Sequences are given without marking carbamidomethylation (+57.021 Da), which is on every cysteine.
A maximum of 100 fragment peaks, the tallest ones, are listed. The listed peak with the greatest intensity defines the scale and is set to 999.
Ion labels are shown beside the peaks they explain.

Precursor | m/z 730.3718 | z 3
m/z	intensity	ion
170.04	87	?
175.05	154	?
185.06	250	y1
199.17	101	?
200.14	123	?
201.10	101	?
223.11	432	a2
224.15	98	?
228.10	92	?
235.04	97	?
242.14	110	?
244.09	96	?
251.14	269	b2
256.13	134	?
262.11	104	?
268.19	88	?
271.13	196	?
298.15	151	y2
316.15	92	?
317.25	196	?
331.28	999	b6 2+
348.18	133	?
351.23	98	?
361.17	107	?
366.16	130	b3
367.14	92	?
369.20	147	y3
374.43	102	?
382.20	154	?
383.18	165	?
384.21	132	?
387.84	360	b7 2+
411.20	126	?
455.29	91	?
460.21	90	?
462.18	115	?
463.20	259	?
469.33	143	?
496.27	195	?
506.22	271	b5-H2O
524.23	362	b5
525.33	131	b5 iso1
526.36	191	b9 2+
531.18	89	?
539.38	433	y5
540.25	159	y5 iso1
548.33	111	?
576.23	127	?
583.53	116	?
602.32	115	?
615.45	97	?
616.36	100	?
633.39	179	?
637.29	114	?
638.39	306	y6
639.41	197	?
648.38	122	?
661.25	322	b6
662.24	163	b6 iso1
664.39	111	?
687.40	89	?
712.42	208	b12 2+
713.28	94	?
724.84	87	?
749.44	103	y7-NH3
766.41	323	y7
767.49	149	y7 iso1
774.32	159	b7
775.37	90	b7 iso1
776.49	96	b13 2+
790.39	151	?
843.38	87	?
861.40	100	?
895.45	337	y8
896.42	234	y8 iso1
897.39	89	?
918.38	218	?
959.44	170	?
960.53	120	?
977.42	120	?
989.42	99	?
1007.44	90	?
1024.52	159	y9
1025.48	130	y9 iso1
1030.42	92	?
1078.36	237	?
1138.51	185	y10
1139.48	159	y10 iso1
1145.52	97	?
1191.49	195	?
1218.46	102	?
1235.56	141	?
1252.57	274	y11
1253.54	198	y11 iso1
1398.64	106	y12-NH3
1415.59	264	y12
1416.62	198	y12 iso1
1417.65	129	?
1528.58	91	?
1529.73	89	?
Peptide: HIDSAHLYNNEEQVGLAIR(+10.01)
Assignment confidence: confident, 99%
Modified residues: a heavy SILAC label on R19
Calculated monoisotopic mass: 2188.0900 Da
Precursor mass error: +1.6 ppm
Explained intensity: 51%
Observed mass: 2188.094 Da
Residues whose order the peaks leave open: H1-I2, S4-A5, G15-L16

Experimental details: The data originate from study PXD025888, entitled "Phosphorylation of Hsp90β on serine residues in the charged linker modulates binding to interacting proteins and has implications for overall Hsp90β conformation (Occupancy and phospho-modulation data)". The sample originates from Homo sapiens. Measured on Orbitrap Fusion. Fragment m/z values are accurate only to about 0.5.